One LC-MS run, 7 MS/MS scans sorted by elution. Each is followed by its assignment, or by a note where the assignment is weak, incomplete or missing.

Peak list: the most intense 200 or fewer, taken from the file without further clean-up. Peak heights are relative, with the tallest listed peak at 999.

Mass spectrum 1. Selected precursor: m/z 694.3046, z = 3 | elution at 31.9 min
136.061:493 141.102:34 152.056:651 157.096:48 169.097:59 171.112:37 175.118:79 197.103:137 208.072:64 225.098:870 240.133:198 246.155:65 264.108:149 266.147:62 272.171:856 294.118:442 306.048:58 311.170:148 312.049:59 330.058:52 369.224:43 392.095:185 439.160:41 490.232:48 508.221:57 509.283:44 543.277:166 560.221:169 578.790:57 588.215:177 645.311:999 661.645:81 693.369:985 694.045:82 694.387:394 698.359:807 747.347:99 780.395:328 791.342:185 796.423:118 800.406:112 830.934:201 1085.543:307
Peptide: SHS(ph)PVPAAAPAHSPSPAS(ph)PR
Assignment confidence: 90%
Other possibilities: SHS(ph)PVPAAAPAHSPS(ph)PASPR (prob. 5%)
Fragment annotation under the best match: 225.098 b2, 272.171 y2, 698.359 y15-H3PO4++, 294.118 b3-H3PO4, 780.395 y8-H3PO4, 1085.543 y11-H3PO4, 240.133 internal PAA, 791.342 y7, 392.095 b3, 588.215 b5, 560.221 a5, 543.277 y11-H3PO4++, 311.170 internal PAAA, 197.103 a2, 796.423 y17-H3PO4++, 800.406 b9-H3PO4, 747.347 y15++, 661.645 prec-H3PO4+++, 175.118 y1, 169.097 internal PA, 508.221 y9++, 578.790 y12-H3PO4++, 509.283 y5-H3PO4, 141.102 internal PA-CO

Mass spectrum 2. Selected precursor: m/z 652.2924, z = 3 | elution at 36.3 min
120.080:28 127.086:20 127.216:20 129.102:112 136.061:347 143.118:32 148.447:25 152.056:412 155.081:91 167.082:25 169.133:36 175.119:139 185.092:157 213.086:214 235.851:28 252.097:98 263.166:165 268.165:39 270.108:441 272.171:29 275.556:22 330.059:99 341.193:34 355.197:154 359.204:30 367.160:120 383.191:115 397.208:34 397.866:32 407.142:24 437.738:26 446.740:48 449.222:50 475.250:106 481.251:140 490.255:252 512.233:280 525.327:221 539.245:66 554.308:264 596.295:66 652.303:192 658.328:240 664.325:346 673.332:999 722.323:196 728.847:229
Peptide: DPGLEPGPDSPGGSS(ph)PPRR
Assignment confidence: 80%
Other possibilities: DPGLEPGPDSPGGS(ph)SPPRR (prob. 15%)
Fragment annotation under the best match: 673.332 y14-H3PO4++, 270.108 b3, 512.233 b5, 490.255 y10-H3PO4++, 525.327 y4, 213.086 b2, 722.323 y14++, 263.166 y4++, 185.092 a2, 355.197 a4, 175.119 y1, 367.160 internal PGPD, 383.191 b4, 252.097 b3-H2O, 155.081 internal PG, 596.295 y12-H3PO4++, 539.245 y10++, 446.740 y9-H3PO4++, 268.165 internal PGL, 397.208 internal PGLE, 341.193 y6-H3PO4++, 127.086 internal PG-CO

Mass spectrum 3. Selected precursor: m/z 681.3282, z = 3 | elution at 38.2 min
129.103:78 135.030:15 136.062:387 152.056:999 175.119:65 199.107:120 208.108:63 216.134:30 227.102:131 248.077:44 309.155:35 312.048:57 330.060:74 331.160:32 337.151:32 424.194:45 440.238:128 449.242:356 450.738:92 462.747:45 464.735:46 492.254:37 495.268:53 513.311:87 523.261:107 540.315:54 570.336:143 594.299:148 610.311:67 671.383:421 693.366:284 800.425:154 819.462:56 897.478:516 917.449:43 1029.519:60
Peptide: ASAGHVAVSS(ph)PTPETGPLQR
Assignment confidence: 75%
Other possibilities: ASAGHVAVS(ph)SPTPETGPLQR (prob. 20%)
Fragment annotation under the best match: 897.478 y8, 671.383 y6, 449.242 y8++, 693.366 b8, 800.425 y7, 594.299 b7, 570.336 y5, 227.102 internal PE, 440.238 y8-H2O++, 199.107 internal PT, 523.261 b6, 513.311 y4, 175.119 y1, 495.268 a6, 424.194 b5

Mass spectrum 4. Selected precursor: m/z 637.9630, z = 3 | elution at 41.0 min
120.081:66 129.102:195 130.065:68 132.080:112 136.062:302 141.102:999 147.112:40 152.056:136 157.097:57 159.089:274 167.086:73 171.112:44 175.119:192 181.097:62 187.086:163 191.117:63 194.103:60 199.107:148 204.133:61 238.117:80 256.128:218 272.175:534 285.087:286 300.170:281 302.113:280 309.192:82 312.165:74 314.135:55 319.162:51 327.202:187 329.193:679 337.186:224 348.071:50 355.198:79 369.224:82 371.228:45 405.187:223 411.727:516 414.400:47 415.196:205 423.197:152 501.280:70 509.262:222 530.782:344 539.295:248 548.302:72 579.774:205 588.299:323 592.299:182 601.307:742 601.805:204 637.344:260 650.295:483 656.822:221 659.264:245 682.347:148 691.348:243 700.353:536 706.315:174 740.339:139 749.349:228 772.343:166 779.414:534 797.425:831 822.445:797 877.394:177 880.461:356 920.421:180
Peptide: IWDPTPSHT(ph)PAGAATPGR
Assignment confidence: 70%
Other possibilities: IWDPTPSHTPAGAAT(ph)PGR (prob. 30%)
Fragment annotation under the best match: 797.425 y9, 601.307 y13-H3PO4++, 329.193 y3, 700.353 y15-H3PO4++, 272.175 a2, 779.414 y9-H2O, 650.295 y13++, 880.461 y10-H3PO4, 300.170 b2, 302.113 internal WD, 159.089 imm(W), 749.349 y15++, 509.262 y11-H3PO4++, 256.128 internal TPG, 415.196 b3, 601.805 y13-H3PO4++ isotope, 175.119 y1, 423.197 internal TPSH, 199.107 internal PT, 740.339 y15-H2O++, 238.117 internal TPG-H2O, 312.165 y3-NH3, 501.280 y5, 181.097 internal PT-H2O, 314.135 internal DPT, 171.112 internal PT-CO

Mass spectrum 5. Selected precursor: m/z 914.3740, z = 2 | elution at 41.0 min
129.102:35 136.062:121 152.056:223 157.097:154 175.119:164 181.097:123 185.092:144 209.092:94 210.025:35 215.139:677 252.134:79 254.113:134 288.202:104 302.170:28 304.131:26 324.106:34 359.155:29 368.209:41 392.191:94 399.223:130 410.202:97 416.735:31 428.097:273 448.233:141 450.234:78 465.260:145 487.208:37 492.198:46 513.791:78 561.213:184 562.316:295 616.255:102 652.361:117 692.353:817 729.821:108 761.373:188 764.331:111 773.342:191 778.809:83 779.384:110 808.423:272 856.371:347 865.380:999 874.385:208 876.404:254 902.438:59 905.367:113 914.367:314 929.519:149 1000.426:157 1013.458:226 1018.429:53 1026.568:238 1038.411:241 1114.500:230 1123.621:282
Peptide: SPSSQETHDS(ph)PFC(cam)LR
Assignment confidence: 99%
Fragment annotation: 865.380 prec-H3PO4++, 692.353 y5, 914.367 prec++, 876.404 y7-H3PO4, 1038.411 b10-H3PO4, 1114.500 y9-H3PO4, 1013.458 y8-H3PO4, 773.342 y13-H3PO4++, 761.373 y6-H3PO4, 175.119 y1, 157.097 a2, 185.092 b2, 448.233 y3, 254.113 b3-H2O, 905.367 prec-H2O++, 729.821 y12-H3PO4++, 288.202 y2, 616.255 b6, 778.809 y12++, 487.208 b5, 359.155 b4

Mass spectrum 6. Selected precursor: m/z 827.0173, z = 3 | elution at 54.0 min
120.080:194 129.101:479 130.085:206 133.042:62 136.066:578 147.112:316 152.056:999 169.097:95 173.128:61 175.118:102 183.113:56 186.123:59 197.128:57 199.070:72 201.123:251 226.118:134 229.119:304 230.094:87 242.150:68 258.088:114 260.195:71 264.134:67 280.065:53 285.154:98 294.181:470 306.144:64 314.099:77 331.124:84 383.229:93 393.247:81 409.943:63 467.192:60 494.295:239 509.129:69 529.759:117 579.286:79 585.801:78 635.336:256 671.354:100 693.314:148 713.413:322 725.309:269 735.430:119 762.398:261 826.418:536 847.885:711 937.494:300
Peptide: VEQNSEPC(cam)AGSSS(ph)ESDLQTVFK
Assignment confidence: 35%
Other possibilities: VEQNSEPC(cam)AGSS(ph)SESDLQTVFK (prob. 30%); VEQNSEPC(cam)AGS(ph)SSESDLQTVFK (prob. 20%)
Fragment annotation under the best match: 847.885 y16-H3PO4++, 129.101 y1-H2O, 294.181 y2, 147.112 y1, 229.119 b2, 937.494 y8, 201.123 a2, 494.295 y4, 130.085 y1-NH3, 120.080 imm(F), 735.430 y6, 331.124 internal NSE, 393.247 y3, 133.042 imm(C(cam)), 197.128 y3++

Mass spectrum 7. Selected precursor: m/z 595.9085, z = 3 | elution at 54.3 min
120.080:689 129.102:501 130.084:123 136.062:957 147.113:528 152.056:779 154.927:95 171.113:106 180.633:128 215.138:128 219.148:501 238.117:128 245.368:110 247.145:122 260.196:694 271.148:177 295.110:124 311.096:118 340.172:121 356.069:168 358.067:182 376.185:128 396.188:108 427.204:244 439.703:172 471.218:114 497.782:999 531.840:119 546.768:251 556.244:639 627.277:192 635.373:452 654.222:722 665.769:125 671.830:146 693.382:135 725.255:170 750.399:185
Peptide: RNS(ph)SEASS(ph)GDFLDLK
Assignment confidence: 50%
Other possibilities: RNS(ph)SEAS(ph)SGDFLDLK (prob. 35%); RNSS(ph)EASS(ph)GDFLDLK (prob. 10%); RNSS(ph)EAS(ph)SGDFLDLK (prob. 5%)
Fragment annotation under the best match: 654.222 b5, 260.196 y2, 120.080 imm(F), 556.244 b5-H3PO4, 147.113 y1, 129.102 y1-H2O, 635.373 y5, 427.204 b4-H3PO4, 627.277 b6-H3PO4, 750.399 y6, 271.148 b2, 725.255 b6, 376.185 internal DFL, 130.084 y1-NH3, 340.172 b3-H3PO4

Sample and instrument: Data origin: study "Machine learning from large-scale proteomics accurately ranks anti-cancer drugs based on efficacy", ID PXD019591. The sample derives from Homo sapiens. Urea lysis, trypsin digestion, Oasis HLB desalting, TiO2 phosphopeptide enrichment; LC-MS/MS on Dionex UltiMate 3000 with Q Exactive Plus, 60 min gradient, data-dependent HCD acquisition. The sample: material: cancer cell line. Proteolytic enzyme: trypsin. Data were collected on Q Exactive Plus.